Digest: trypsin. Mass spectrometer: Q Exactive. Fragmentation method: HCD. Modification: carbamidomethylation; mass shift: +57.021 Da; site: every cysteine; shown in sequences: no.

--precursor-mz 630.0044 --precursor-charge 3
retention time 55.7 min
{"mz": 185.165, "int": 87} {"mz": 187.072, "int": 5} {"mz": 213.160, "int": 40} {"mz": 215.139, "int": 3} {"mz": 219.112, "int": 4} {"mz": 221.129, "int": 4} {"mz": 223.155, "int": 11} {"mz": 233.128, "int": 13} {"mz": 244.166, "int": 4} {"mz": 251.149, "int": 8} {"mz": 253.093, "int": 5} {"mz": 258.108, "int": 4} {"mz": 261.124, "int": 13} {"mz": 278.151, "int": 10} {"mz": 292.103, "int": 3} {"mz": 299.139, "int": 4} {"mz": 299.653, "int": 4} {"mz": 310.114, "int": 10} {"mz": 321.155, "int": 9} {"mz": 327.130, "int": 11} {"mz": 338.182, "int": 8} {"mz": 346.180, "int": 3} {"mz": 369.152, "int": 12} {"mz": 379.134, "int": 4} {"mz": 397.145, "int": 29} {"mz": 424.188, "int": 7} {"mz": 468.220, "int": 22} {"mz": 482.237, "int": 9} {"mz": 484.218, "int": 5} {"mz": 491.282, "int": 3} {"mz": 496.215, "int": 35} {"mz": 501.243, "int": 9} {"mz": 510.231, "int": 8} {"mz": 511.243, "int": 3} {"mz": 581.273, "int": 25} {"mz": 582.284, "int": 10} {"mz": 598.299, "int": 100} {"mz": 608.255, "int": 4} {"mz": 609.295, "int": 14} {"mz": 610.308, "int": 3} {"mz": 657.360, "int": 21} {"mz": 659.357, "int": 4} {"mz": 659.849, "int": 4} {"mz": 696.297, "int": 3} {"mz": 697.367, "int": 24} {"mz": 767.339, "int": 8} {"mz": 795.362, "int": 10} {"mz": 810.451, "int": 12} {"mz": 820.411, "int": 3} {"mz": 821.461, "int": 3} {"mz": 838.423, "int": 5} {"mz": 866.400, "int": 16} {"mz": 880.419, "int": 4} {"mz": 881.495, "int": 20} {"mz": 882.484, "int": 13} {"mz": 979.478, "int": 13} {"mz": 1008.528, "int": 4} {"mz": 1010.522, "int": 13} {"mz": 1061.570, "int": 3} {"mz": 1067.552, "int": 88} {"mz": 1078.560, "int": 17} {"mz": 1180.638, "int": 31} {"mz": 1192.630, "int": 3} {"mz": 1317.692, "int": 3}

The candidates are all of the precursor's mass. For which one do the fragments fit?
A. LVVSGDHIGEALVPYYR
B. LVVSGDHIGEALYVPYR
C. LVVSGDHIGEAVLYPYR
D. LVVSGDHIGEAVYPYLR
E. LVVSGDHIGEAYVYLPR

A fits best.

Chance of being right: 99%
Assignments:
y4: 598.299
y9: 1067.552
a2: 185.165
b2: 213.160
y10: 1180.638
internal-SGDH: 397.145
y4-NH3: 581.273
y5: 697.367
y7: 881.495
b11: 1078.560
internal-PY: 261.124
y8: 1010.522
internal-PY-CO: 233.128
y6: 810.451
internal-HI-CO: 223.155
internal-GDH: 310.114
y2-NH3: 321.155
y3: 501.243
internal-HI: 251.149
y2: 338.182
internal-PYY: 424.188
internal-GE: 187.072
y15²⁺: 838.423
internal-DH: 253.093
y3-NH3: 484.218
internal-GEA: 258.108
y11²⁺: 659.357
y4²⁺: 299.653
b8: 821.461
y11: 1317.692